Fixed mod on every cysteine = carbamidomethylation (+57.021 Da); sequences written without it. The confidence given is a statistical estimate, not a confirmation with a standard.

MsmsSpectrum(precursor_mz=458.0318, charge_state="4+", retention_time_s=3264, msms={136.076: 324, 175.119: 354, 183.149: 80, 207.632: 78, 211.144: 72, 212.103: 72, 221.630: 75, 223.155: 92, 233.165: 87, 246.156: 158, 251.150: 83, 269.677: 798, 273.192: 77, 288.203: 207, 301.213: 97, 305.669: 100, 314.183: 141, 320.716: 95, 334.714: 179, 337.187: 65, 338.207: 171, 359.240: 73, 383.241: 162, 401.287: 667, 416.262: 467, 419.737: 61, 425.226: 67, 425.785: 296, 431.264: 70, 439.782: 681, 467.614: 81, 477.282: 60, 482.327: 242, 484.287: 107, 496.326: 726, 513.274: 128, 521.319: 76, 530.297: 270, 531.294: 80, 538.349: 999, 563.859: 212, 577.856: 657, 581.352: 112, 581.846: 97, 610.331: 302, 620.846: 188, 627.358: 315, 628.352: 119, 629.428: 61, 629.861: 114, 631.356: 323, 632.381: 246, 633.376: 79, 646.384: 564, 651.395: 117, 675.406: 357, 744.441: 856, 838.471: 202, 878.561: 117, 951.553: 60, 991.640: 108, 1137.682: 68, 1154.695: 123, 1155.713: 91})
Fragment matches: y4 538.349, y4^2 269.677, b8^2 496.326, b7^2 439.782, y3 401.287, b9^2 577.856, b10^2 646.384, y5 675.406, y1 175.119, Imm-Y 136.076, y2 288.203, y6 838.471, b5^2 334.714, y5^2 338.207, b6^2 383.241, b9 1154.695, b5-NH3 651.395, b7 878.561, y9^2 581.352, b8 991.640, int. HL-CO 223.155, int. HL 251.150, int. LP-CO 183.149, y4-NH3 521.319, b3^2 221.630, int. LP 211.144, b10^3 431.264, b9-NH3 1137.682, b3-NH3 425.226, y6^2 419.737, y7 951.553
Ranking:
- RRELLPLIYHHLLR (confidence 99%)
Mods: none; Molecular formula: C85H141N27O18; Precursor error: +1.8 ppm; Share of listed intensity explained: 59%; Bonds covered: 10 of 13; Protein: Treacle protein (TCOF1, Q13428); Protein positions: 7-20; Species: Homo sapiens; Neutral mass: 1828.098 Da; Residues the ladder does not order: R1-E3

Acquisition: organism=Homo sapiens. Conditions of this sample: strain: U2OS; treatment: untreated; time: 0 h; extract: His10-SUMO-2 conjugate purification (denaturing). Proteolysis: trypsin. The fragmentation method was HCD.